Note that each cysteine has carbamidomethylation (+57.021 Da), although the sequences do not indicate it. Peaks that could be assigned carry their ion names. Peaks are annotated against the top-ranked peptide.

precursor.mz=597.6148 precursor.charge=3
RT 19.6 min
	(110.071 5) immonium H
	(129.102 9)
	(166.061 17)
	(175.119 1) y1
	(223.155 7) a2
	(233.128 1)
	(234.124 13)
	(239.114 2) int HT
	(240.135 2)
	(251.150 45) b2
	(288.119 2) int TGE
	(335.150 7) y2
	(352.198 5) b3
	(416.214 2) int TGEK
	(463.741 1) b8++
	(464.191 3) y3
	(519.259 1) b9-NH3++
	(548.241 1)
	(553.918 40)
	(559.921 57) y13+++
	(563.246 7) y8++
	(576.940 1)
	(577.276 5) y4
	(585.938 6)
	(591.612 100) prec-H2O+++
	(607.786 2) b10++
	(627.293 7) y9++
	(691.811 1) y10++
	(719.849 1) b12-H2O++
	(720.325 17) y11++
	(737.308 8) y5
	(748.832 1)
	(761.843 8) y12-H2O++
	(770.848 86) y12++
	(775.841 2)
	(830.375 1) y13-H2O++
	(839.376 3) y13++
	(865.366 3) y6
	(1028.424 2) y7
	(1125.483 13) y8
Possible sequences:
1. IHTGEKPYQCIECR: 99%
PTMs: only the fixed ones | Chemical formula: C75H119N23O24S2 | Theoretical neutral mass: 1789.8240 Da | Mass error: -0.8 ppm | Neutral mass: 1789.823 Da

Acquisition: Sample conditions: run type: standard. Fragmentation was done with HCD. Source: synthetic peptides.